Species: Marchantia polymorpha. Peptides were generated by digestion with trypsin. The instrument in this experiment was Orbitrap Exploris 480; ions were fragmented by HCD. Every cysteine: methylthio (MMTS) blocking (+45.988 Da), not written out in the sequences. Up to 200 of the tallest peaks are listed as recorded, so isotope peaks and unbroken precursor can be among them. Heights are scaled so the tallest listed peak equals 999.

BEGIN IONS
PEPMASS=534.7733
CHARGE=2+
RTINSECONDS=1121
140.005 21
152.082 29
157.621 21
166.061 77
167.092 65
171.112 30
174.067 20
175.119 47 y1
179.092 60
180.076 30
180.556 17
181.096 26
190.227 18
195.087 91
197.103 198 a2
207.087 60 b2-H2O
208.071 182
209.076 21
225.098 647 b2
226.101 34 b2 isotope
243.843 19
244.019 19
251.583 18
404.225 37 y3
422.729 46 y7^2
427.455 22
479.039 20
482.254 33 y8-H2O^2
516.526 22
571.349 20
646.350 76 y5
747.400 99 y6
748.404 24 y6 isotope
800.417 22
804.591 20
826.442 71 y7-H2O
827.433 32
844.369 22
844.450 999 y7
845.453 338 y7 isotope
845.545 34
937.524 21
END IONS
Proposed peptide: SHPTIETQR
Certainty: near certain, 99%
Mass error: -3.7 ppm | Intensity explained: 73% | Backbone bonds with an ion: 5 of 8 | Protein: Alkaline/neutral invertase (AXG93_2528s2080, A0A176WNW2) | Location: 47-55 | Organism: Marchantia polymorpha